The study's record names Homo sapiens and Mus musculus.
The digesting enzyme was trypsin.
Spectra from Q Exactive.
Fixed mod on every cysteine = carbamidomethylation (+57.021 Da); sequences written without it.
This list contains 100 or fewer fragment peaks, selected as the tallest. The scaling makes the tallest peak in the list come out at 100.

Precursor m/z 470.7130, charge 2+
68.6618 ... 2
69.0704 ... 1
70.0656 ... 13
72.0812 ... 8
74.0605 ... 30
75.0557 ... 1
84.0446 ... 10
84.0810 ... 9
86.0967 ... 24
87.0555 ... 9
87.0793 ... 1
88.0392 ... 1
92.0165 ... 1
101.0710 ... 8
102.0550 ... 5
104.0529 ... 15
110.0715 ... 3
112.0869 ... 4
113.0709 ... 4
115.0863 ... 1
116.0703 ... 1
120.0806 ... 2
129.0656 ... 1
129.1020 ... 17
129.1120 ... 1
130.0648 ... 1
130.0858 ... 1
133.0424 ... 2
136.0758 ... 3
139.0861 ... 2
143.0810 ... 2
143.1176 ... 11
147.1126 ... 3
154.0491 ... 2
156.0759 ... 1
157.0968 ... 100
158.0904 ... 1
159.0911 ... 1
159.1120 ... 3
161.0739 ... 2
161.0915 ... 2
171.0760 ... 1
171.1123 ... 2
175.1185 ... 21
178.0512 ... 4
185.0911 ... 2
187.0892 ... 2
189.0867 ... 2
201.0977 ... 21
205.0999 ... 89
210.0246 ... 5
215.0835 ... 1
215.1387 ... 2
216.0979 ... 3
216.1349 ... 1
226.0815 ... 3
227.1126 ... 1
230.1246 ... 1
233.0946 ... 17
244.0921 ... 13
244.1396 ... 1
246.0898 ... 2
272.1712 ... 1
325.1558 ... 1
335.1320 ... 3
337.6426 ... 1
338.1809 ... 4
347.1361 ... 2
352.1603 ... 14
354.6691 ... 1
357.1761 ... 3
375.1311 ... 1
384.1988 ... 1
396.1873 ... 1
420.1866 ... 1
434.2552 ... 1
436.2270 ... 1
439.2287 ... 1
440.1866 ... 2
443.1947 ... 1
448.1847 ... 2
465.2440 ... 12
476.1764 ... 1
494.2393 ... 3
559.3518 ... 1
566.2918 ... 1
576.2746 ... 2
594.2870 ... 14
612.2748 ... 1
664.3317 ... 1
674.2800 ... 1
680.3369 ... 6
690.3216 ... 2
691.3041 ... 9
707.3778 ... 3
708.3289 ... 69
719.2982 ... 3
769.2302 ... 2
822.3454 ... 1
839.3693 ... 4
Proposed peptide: TMNMCRK - high
Mass error: +2.7 ppm | Share of listed intensity explained: 44% | Backbone bonds with an ion: 4 of 6 | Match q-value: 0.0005 | From protein: Alpha-2-macroglobulin (A2M, Q7SIH1) | Protein positions: 265-271 | Organism: Bos taurus | Measured neutral mass: 939.411 Da | Cleavage: one end was not made by the enzyme
Ions assigned:
a1 74.0605
imm(K-17) 84.0810
imm(N) 87.0555
imm(M) 104.0529
imm(R-17) 112.0869
y1-18 129.1020
imm(R) 129.1120
y1-17 130.0858
imm(C(cam)) 133.0424
y1 147.1126
a2 205.0999
b2-18 215.0835
b2 233.0946
b3 347.1361
y5^2 354.6691
y6^2 420.1866
y4-18 576.2746
y4 594.2870
y5-17 691.3041
y5 708.3289
y6-17 822.3454
y6 839.3693